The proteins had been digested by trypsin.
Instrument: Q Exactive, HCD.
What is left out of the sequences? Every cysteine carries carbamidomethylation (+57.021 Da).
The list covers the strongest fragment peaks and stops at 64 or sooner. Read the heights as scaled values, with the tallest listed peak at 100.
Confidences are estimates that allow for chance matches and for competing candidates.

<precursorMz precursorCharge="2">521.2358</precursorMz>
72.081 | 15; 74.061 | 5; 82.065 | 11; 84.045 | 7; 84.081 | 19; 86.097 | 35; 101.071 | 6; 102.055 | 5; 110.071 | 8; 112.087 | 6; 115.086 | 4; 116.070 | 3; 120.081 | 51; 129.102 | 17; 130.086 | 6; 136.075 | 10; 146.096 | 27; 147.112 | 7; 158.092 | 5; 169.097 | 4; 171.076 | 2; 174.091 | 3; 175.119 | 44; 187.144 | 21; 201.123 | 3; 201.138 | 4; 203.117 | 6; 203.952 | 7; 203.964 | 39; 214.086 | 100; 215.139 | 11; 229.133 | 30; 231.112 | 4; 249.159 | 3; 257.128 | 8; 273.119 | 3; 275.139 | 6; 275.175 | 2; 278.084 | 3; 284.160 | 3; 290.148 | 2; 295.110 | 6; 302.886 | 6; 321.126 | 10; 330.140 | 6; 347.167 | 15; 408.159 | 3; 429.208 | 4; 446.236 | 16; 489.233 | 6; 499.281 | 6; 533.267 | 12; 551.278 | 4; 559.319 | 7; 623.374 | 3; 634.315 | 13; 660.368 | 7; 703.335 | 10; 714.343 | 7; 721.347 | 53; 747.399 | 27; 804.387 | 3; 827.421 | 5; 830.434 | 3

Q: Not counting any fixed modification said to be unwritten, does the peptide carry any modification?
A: Yes, the following: an acetaldehyde adduct on the N-terminus and oxidation on M2.

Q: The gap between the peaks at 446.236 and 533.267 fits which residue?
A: The interval measures 87.031 and matches serine (S), residue mass 87.032.

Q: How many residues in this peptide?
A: 9 amino acid residues.

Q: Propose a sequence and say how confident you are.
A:
#1 (+26.02)-FM(+15.99)STSVGDR (confidence 0.90)

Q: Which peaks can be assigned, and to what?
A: y1 = 175.119 | y2 = 290.148 | y3 = 347.167 | y4 = 446.236 | y5 = 533.267 | y6 = 634.315 | y7 = 721.347 | b1 = 174.091 | b2 = 321.126 | b3 = 408.159 | y1-NH3 = 158.092 | y2-NH3 = 273.119 | y3-NH3 = 330.140 | y4-NH3 = 429.208 | y7-H2O = 703.335 | y8-CH4SO = 804.387 | b2-CH4SO = 257.128 | a1 = 146.096 | immonium V = 72.081 | immonium T = 74.061 | immonium R-NH3 = 112.087 | immonium F = 120.081